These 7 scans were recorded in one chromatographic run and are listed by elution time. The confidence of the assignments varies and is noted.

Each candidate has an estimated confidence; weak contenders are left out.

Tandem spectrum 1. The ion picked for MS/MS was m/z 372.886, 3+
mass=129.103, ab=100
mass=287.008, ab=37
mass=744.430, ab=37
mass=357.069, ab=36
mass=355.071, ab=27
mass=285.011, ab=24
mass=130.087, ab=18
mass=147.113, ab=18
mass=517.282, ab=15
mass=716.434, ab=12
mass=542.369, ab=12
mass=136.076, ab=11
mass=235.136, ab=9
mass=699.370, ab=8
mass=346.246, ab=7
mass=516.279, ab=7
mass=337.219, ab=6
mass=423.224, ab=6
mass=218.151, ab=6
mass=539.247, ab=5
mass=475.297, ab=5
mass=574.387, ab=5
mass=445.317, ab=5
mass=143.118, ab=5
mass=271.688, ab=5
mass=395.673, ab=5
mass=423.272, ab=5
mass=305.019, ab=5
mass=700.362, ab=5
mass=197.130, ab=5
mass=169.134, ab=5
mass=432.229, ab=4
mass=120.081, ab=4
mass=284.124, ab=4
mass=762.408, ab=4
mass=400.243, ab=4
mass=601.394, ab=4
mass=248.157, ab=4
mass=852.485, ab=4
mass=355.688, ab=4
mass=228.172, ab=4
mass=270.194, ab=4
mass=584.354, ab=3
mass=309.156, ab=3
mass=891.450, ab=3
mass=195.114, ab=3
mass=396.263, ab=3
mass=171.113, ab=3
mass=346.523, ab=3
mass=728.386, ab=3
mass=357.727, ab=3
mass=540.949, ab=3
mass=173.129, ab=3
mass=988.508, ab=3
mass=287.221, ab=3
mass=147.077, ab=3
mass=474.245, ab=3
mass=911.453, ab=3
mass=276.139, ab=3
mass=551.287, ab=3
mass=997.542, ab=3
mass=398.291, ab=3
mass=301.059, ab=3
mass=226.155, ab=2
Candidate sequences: {"KM[+15.9949]PTTPVKAK": "probable"}
Elemental formula: C49H89N13O14S
Monoisotopic mass: 1115.6373 Da
Protein match: TBC1 domain family member 22A (TBC1D22A, Q8WUA7)
Residues: 47-56
Species: Homo sapiens
Order not shown by the fragments: K1-M2, P3-T4
Labelled peaks: {"y1-H2O": 129.103, "y1-NH3": 130.087, "y1": 147.113, "y2": 218.151, "y5(2+)": 271.688, "b2": 276.139, "y3": 346.246, "y4": 445.317, "b4": 474.245, "y5": 542.369}

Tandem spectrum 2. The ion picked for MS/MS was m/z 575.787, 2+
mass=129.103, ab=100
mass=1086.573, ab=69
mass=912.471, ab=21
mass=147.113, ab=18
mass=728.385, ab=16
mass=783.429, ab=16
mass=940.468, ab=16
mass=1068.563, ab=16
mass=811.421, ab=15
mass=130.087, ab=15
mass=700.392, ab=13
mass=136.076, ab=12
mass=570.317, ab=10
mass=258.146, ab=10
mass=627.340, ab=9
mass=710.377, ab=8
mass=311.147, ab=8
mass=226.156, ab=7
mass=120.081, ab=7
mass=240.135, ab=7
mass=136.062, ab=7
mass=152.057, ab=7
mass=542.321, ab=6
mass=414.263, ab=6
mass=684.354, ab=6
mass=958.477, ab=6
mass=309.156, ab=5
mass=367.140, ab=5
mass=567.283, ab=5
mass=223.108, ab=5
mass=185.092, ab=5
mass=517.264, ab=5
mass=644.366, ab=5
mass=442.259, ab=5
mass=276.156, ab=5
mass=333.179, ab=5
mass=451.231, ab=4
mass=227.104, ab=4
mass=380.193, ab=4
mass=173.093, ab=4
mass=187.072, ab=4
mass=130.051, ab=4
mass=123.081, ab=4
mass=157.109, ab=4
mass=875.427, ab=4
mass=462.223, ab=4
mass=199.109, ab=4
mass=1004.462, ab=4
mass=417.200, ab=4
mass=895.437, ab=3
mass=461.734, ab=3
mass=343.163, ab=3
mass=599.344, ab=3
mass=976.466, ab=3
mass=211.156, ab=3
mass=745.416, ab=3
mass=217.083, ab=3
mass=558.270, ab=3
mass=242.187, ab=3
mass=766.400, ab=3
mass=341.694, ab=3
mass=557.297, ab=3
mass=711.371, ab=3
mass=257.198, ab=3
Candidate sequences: {"RVWQGTM[+15.9949]EK": "confident"}
Elemental formula: C49H79N15O15S
Monoisotopic mass: 1149.5601 Da
Protein match: Inositol-trisphosphate 3-kinase B (ITPKB, P27987)
Residues: 507-515
Species: Homo sapiens
Order not shown by the fragments: R1-W3
Labelled peaks: {"y1-H2O": 129.103, "y1-NH3": 130.087, "y1": 147.113, "y2-H2O": 258.146, "y2": 276.156, "a3": 414.263, "b3": 442.259, "y5-CH4SO": 517.264, "a4": 542.321, "precursor-NH3(2+)": 567.283, "b4": 570.317, "a5": 599.344, "b5": 627.340, "a6": 700.392, "b6-H2O": 710.377, "b6": 728.385, "b7-CH4SO": 811.421, "b7": 875.427, "b8-CH4SO": 940.468, "y8-H2O": 976.466, "b8": 1004.462}

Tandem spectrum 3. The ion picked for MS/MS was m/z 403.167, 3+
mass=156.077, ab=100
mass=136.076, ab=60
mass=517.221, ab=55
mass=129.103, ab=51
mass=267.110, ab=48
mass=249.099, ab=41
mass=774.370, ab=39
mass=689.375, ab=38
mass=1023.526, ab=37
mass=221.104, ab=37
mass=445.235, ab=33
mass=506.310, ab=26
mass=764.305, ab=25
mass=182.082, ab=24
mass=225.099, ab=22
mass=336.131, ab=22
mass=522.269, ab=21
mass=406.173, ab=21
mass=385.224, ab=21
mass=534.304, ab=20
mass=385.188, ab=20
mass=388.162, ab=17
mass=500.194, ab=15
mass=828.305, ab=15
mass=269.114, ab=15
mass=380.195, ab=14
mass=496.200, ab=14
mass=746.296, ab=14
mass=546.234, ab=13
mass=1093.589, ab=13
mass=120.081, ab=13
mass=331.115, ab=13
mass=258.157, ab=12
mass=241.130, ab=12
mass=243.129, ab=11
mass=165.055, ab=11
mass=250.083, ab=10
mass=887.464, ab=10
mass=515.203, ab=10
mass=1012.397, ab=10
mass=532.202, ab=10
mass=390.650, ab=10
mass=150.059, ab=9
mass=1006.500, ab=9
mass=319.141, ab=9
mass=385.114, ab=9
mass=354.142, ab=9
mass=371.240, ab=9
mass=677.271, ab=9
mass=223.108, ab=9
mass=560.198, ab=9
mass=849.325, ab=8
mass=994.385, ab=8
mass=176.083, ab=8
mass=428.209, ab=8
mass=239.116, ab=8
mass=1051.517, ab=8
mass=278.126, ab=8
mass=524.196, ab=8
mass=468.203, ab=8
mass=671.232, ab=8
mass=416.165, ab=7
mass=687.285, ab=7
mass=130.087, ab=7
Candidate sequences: {"LEHSM[+15.9949]GMHSY": "possible", "LEHSMGM[+15.9949]HSY": "unlikely"}
Same sequence; the site is what is uncertain.
Protein match: Cathepsin S (CTSS, P25774)
Residues: 64-73
Species: Homo sapiens
Labelled peaks, assuming the first: {"imm. Y": 136.076, "y1": 182.082, "y2": 269.114, "b3": 380.195, "y3-H2O": 388.162, "y3": 406.173, "y6-CH4SO": 677.271, "y7-CH4SO": 764.305, "y7": 828.305}

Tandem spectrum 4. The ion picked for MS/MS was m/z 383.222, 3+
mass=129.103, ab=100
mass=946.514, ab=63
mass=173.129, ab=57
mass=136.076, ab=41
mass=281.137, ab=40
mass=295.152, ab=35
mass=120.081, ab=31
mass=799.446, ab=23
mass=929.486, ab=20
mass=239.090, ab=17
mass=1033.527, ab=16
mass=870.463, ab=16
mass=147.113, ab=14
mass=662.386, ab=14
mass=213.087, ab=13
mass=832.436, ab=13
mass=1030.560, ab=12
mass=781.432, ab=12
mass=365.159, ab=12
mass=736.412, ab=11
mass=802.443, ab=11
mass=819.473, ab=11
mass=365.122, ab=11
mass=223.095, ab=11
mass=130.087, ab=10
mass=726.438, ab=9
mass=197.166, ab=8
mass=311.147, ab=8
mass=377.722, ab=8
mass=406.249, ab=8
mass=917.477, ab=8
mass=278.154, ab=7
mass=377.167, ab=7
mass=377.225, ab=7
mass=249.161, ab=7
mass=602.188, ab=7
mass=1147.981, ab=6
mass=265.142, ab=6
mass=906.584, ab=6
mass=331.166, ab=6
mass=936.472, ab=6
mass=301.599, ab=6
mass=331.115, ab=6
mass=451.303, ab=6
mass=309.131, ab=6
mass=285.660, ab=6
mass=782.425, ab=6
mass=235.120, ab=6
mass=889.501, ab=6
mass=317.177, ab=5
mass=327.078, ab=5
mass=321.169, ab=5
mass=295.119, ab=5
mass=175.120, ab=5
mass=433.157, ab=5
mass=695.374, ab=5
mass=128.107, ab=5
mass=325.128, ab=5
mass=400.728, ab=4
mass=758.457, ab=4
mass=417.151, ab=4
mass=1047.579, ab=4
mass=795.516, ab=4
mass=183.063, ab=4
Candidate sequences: {"KLQDGSIKMK": "probable"}
Elemental formula: C49H90N14O15S
Monoisotopic mass: 1146.6431 Da
Protein match: Protein-L-isoaspartate(D-aspartate) O-methyltransferase (PCMT1, P22061)
Residues: 197-206
Species: Homo sapiens
Order not shown by the fragments: K1-I7
Labelled peaks: {"y1-H2O": 129.103, "y1-NH3": 130.087, "y1": 147.113, "y2": 278.154, "precursor-H2O(3+)": 377.225, "y3": 406.249}

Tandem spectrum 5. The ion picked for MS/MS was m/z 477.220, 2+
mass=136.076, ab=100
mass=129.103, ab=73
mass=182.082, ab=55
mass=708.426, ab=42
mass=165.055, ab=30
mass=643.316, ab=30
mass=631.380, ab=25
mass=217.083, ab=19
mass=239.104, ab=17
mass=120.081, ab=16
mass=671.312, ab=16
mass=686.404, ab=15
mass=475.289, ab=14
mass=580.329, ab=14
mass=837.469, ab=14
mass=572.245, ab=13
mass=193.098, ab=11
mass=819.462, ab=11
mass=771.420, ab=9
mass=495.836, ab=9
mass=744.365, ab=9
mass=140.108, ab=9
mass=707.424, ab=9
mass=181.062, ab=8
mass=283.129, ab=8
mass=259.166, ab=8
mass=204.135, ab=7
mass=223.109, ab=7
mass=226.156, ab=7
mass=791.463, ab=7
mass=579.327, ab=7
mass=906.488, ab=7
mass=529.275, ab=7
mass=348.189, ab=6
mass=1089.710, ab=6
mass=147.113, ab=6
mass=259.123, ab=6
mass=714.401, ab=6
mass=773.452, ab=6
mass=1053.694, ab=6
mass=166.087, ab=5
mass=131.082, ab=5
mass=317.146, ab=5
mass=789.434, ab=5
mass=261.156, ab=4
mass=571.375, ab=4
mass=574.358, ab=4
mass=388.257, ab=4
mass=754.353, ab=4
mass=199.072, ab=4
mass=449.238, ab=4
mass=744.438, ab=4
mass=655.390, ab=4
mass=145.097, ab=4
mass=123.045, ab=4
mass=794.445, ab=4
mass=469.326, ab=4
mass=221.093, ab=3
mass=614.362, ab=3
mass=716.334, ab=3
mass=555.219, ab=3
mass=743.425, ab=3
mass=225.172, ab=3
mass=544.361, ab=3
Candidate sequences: {"NERDGVTY": "probable"}
Elemental formula: C39H60N12O16
Monoisotopic mass: 952.4250 Da
Protein match: Serine incorporator 1 (SERINC1, Q9NRX5)
Residues: 377-384
Species: Homo sapiens
Order not shown by the fragments: N1-G5
Labelled peaks: {"imm. Y": 136.076, "y1": 182.082, "y2": 283.129, "b5-NH3": 555.219, "b5": 572.245, "a6": 643.316, "b6": 671.312, "b7-H2O": 754.353}

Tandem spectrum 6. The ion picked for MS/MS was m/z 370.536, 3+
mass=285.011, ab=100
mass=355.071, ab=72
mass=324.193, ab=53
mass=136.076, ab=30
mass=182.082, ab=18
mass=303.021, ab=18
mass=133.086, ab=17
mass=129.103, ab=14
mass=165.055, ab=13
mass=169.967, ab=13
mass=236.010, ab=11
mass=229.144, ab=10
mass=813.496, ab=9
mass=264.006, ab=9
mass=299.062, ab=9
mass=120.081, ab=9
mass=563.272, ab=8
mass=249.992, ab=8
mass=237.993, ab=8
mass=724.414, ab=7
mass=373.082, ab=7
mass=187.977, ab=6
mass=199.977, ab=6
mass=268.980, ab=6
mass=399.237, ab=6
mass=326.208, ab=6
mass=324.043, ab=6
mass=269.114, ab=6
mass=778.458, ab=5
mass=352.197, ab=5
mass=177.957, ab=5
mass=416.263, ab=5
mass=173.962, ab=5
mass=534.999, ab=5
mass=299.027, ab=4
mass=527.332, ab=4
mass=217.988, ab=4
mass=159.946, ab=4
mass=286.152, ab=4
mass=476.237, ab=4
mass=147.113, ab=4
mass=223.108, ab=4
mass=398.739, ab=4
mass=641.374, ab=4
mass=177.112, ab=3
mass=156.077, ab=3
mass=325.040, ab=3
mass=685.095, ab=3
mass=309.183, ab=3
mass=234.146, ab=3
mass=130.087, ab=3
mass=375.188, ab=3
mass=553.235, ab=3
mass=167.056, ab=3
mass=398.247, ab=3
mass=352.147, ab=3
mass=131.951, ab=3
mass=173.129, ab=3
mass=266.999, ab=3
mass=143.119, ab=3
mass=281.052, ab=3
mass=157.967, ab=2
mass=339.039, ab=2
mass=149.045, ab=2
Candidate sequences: {"RELKNTVSY": "probable"}
Elemental formula: C48H80N14O16
Monoisotopic mass: 1108.5877 Da
Protein match: NF-kappa-B inhibitor zeta (NFKBIZ, Q9BYH8)
Residues: 153-161
Species: Homo sapiens
Order not shown by the fragments: R1-E2, T6-V7
Labelled peaks: {"imm. Y": 136.076, "y1": 182.082, "y2": 269.114, "b2": 286.152, "b3": 399.237, "b4": 527.332, "b5": 641.374, "b6-H2O": 724.414}

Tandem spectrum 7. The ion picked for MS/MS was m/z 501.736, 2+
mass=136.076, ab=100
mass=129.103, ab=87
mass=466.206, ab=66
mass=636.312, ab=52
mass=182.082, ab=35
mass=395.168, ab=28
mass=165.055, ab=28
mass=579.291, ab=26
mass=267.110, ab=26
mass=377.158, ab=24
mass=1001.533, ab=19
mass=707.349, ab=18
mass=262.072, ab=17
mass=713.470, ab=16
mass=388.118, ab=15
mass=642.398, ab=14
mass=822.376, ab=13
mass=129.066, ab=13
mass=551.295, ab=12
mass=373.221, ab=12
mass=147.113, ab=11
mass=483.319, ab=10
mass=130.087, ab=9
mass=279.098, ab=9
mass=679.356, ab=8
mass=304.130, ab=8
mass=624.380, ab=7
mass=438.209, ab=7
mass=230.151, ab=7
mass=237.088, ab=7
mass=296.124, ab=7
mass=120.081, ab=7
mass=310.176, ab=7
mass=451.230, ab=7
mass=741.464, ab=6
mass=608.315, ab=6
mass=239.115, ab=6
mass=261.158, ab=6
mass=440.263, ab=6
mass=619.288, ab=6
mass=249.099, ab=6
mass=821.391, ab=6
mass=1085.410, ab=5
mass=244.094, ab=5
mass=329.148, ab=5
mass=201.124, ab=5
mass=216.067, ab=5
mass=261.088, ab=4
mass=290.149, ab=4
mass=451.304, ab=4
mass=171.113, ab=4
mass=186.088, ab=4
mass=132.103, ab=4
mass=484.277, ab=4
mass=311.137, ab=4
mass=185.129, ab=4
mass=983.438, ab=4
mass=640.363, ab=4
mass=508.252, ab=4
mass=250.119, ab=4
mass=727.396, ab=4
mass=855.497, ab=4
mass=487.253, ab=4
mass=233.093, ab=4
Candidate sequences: {"HEQALGANY": "confident"}
Elemental formula: C43H63N13O15
Monoisotopic mass: 1001.4567 Da
Protein match: ETS translocation variant 5 (ETV5, P41161)
Residues: 104-112
Species: Homo sapiens
Order not shown by the fragments: H1-E2
Labelled peaks: {"GA internal": 129.066, "imm. Y": 136.076, "LG internal": 171.113, "y1": 182.082, "AL internal": 185.129, "AN internal": 186.088, "a2": 239.115, "b2-H2O": 249.099, "b2": 267.110, "y2-NH3": 279.098, "b5(2+)": 290.149, "y2": 296.124, "EQA-H2O internal": 311.137, "EQA internal": 329.148, "b3-H2O": 377.158, "b3": 395.168, "a4": 438.209, "b4": 466.206, "a5": 551.295, "b5": 579.291, "a6": 608.315, "b6-NH3": 619.288, "b6": 636.312, "a7": 679.356, "b7": 707.349, "b8": 821.391}

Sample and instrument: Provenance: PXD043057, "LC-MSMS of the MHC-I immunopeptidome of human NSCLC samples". Source species: Homo sapiens. Experimental condition: material: lung tumor tissue; clinical group: non-small cell lung carcinoma; extract: MHC class I immunoprecipitation (W6/32), eluted peptides. No protease was added before measurement. The experiment used orbitrap as its mass spectrometer.